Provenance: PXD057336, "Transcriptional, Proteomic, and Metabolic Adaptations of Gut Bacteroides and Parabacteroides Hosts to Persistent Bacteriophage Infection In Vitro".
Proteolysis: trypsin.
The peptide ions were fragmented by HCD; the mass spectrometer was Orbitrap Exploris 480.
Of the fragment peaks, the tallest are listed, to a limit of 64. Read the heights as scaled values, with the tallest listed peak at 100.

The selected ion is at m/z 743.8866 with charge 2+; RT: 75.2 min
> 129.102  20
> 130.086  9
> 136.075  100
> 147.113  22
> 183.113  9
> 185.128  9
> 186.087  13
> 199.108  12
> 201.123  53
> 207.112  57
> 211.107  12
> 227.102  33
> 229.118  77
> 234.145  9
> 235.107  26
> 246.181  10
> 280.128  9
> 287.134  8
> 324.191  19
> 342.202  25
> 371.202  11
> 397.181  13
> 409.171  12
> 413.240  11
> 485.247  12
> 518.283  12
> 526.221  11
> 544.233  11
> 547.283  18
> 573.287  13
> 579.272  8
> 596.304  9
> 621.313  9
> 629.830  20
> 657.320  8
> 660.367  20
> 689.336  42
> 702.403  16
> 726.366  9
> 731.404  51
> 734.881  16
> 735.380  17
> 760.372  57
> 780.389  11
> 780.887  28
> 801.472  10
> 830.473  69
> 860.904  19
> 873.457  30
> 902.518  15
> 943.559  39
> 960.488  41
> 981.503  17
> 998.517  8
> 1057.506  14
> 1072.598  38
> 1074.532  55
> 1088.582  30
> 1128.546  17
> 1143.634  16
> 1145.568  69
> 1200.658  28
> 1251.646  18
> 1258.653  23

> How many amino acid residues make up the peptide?
14 residues in total.

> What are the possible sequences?
EVIANSLAGFNHSK
ID confidence: very high, 99%

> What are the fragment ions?
| m/z | ion |
|---|---|
| 129.10 | y1-H2O |
| 130.09 | y1-NH3 |
| 147.11 | y1 |
| 185.13 | internal IA |
| 186.09 | internal AN |
| 201.12 | a2 |
| 211.11 | b2-H2O |
| 229.12 | b2 |
| 234.15 | y2 |
| 324.19 | b3-H2O |
| 342.20 | b3 |
| 371.20 | y3 |
| 413.24 | b4 |
| 485.25 | y4 |
| 573.29 | y11++ |
| 596.30 | b6-H2O |
| 621.31 | y12-NH3++ |
| 629.83 | y12++ |
| 689.34 | y6 |
| 734.88 | parent-H2O++ |
| 735.38 | parent-H2O++ M+1 |
| 760.37 | y7 |
| 873.46 | y8 |
| 960.49 | y9 |
| 1057.51 | y10-NH3 |
| 1074.53 | y10 |
| 1128.55 | y11-NH3 |
| 1145.57 | y11 |
| 1258.65 | y12 |

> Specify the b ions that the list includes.
b2, b3 and b4.